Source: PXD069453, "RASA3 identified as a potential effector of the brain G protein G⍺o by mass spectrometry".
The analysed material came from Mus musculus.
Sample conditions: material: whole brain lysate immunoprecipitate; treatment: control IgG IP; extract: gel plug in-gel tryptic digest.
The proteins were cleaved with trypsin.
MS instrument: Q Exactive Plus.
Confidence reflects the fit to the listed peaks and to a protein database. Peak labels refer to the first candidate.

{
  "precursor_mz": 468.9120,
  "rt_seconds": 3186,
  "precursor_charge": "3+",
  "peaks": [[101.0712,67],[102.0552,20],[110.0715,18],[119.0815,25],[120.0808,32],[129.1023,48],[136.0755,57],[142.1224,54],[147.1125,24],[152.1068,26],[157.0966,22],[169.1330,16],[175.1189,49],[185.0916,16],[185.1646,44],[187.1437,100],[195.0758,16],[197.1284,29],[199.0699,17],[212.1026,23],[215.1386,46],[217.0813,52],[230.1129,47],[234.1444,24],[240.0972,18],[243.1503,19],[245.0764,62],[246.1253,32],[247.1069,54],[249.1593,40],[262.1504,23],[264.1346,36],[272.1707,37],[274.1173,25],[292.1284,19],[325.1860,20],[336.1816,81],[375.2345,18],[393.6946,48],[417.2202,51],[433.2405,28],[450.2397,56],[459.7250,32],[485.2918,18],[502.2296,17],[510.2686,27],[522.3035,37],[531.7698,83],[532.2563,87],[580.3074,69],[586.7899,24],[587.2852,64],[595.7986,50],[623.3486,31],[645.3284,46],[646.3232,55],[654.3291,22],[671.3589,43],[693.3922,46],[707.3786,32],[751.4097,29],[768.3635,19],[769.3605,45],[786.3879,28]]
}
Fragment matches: 101.0712 [imm. Q] | 136.0755 [imm. Y] | 175.1189 [y1] | 187.1437 [a2] | 197.1284 [b2-H2O] | 212.1026 [internal TQ-H2O] | 215.1386 [b2] | 230.1129 [internal TQ] | 243.1503 [y4^2+] | 264.1346 [internal QY-CO] | 272.1707 [y2] | 292.1284 [internal QY] | 325.1860 [b3-H2O] | 336.1816 [y6^2+] | 393.6946 [y7^2+] | 450.2397 [y8^2+] | 485.2918 [y4] | 531.7698 [y9^2+] | 586.7899 [y10-H2O^2+] | 587.2852 [y10-NH3^2+] | 595.7986 [y10^2+] | 646.3232 [y11^2+] | 654.3291 [y6-NH3] | 671.3589 [y6] | 768.3635 [y7-H2O] | 769.3605 [y7-NH3] | 786.3879 [y7]
Peptide: LTQYIDGQ[Deamidated]GRPR (98%)
Elemental formula: C60H97N19O20; Calculated monoisotopic mass: 1403.7157 Da; Explained intensity: 48%; Observed mass: 1403.714 Da; Residues whose order the peaks leave open: G7-Q8, G9-R10